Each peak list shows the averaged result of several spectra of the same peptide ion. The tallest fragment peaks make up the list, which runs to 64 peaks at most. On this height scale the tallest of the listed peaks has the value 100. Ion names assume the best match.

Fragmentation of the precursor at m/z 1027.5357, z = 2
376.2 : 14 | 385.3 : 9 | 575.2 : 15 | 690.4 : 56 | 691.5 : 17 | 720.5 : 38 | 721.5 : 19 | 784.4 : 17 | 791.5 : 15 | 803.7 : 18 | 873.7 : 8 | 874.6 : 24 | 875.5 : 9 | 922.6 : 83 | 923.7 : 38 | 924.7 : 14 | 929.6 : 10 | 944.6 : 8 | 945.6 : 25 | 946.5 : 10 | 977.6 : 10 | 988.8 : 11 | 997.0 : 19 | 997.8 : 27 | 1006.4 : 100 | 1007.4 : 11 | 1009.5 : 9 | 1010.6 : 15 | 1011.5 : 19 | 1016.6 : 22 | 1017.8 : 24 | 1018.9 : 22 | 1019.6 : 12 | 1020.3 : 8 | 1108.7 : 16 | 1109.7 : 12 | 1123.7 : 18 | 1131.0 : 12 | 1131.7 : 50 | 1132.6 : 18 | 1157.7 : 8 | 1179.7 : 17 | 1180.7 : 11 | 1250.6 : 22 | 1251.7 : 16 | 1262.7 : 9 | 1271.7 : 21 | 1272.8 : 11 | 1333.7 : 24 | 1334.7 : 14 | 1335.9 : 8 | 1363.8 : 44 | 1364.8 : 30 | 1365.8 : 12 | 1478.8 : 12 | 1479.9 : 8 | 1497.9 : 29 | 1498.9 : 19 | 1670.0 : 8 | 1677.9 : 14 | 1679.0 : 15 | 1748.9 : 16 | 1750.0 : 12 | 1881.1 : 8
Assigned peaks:
- b1, 376.2
- y3, 385.3
- y6, 720.5
- y6 M+1, 721.5
- y7, 791.5
- b6, 875.5
- y8, 922.6
- y8 M+1, 923.7
- b7-NH3, 929.6
- y10, 1108.7
- y10 M+1, 1109.7
- b9, 1132.6
- y11, 1179.7
- y11 M+1, 1180.7
- y12, 1250.6
- y12 M+1, 1251.7
- b11, 1334.7
- b11 M+1, 1335.9
- y13, 1363.8
- y13 M+1, 1364.8
- y14, 1478.8
- y14 M+1, 1479.9
- b14, 1670.0
- b15-H2O, 1748.9
- b15-H2O M+1, 1750.0
Call: [+304.2054]-AAQ[+0.9840]DIAAADMAPTHPIR [near certain]
Modified residues: an iTRAQ 8-plex tag on the N-terminus and deamidation on Q3; Molecular formula: C81[13C]7H144N25[15N]O28S; Bonds covered: 10 of 16; Protein match: 14-3-3-like protein G-BOX factor 14 lambda (GRF6, P48349); Stretches of unproven order: A2-Q3, A8-D9, P12-H14, P15-R17

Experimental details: The biological material was derived from Arabidopsis thaliana. Fragmentation type: CID. Low-resolution MS/MS; allow 0.5 m/z on fragment masses.